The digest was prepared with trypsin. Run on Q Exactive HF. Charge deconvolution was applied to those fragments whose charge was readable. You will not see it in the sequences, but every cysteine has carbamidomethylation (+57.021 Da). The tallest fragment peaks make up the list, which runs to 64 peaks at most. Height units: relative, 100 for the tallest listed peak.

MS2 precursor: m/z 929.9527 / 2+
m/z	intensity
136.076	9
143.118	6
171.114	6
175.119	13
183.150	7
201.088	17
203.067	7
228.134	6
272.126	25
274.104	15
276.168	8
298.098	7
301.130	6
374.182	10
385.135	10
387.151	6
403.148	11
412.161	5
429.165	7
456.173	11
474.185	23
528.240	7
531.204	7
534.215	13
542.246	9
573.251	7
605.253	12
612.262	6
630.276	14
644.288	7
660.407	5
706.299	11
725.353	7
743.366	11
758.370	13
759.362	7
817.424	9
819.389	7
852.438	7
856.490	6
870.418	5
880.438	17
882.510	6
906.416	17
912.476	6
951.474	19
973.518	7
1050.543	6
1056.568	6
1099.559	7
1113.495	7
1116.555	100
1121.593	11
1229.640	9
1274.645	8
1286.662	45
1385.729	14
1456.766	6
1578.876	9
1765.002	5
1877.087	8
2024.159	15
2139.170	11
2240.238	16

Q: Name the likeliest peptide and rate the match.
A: SDAEAVGLPISLTACHAF (near certain)

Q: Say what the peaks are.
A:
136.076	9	?
143.118	6	int. AV-CO
171.114	6	int. AV
175.119	13	?
183.150	7	?
201.088	17	int. AE
203.067	7	b2
228.134	6	int. AVG
272.126	25	int. AEA
274.104	15	b3
276.168	8	?
298.098	7	int. CH
301.130	6	?
374.182	10	y3
385.135	10	b4-H2O
387.151	6	int. DAEA
403.148	11	b4
412.161	5	?
429.165	7	?
456.173	11	b5-H2O
474.185	23	b5
528.240	7	?
531.204	7	?
534.215	13	y4
542.246	9	?
573.251	7	b6
605.253	12	y5
612.262	6	b7-H2O
630.276	14	b7
644.288	7	?
660.407	5	?
706.299	11	y6
725.353	7	b8-H2O
743.366	11	b8
758.370	13	?
759.362	7	?
817.424	9	?
819.389	7	y7
852.438	7	?
856.490	6	?
870.418	5	?
880.438	17	?
882.510	6	?
906.416	17	y8
912.476	6	?
951.474	19	?
973.518	7	?
1050.543	6	?
1056.568	6	?
1099.559	7	?
1113.495	7	?
1116.555	100	y10
1121.593	11	?
1229.640	9	y11
1274.645	8	?
1286.662	45	y12
1385.729	14	y13
1456.766	6	y14
1578.876	9	?
1765.002	5	?
1877.087	8	?
2024.159	15	?
2139.170	11	?
2240.238	16	?

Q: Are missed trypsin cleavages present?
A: No.

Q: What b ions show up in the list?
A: b2, b3, b4, b5, b6, b7 and b8.